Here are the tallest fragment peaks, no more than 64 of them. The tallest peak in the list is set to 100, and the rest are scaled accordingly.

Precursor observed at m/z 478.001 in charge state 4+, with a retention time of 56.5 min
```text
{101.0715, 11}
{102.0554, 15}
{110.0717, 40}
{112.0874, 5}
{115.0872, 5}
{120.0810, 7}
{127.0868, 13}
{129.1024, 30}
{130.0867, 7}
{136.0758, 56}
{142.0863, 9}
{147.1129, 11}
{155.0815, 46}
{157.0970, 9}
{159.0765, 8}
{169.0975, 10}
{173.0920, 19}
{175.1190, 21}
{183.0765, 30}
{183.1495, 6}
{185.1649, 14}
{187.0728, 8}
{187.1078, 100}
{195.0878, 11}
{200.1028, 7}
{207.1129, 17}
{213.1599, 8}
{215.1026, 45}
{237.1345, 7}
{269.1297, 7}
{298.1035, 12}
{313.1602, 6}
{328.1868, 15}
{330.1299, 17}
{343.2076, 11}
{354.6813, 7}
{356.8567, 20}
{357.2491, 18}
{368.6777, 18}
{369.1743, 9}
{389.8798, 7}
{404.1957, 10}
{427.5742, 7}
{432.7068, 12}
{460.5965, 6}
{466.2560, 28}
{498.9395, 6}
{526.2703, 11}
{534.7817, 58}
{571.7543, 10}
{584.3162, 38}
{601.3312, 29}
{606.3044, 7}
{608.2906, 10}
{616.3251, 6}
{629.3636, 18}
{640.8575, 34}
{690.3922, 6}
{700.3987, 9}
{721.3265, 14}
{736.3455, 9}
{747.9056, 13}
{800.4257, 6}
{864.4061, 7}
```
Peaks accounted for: y1 +R 175.1190 | y3 +PA 343.2076 | y8++ 466.2560 | y9++ +H 534.7817 | y9+++ 356.8567 | y10++ +V 584.3162 | y10+++ 389.8798 | y11++ +L 640.8575 | y11+++ 427.5742 | y12++ +V 690.3922 | y12+++ 460.5965 | y13++ +D 747.9056 | y13+++ 498.9395 | y9-NH3++ 526.2703 | b2-H2O 183.0765 | b3-H2O 298.1035 | a1 102.0554 | a2 173.0920 | int. DVL 328.1868 | int. DVD 330.1299 | immonium H 110.0717 | immonium R-NH3 112.0874
Match: EADVDVLVHGHTHRPAR
Posterior probability: 0.99
Formula: C81H129N29O25; Calculated monoisotopic mass: 1907.9714 Da; Intensity explained: 39%; Bonds covered: 8 of 16; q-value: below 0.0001; Protein: UDP-2,3-diacylglucosamine hydrolase (lpxH, Q7WLL3); Protein's organism: Bordetella bronchiseptica
Probable co-eluting peptide: RGHDAAQAGYDAAGSQPLK/4 at m/z 478.99, with y1 147.1129 | y3 357.2491 | b6 608.2906 | y6 629.3636 | y7 700.3987 | b7 736.3455 | b9 864.4061

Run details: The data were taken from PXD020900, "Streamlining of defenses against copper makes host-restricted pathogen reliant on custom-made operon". The sample was prepared from Bordetella bronchiseptica. Experimental condition: material: cells; medium: Stainer-Scholte medium. The digest was prepared with trypsin. These spectra were measured on Q Exactive.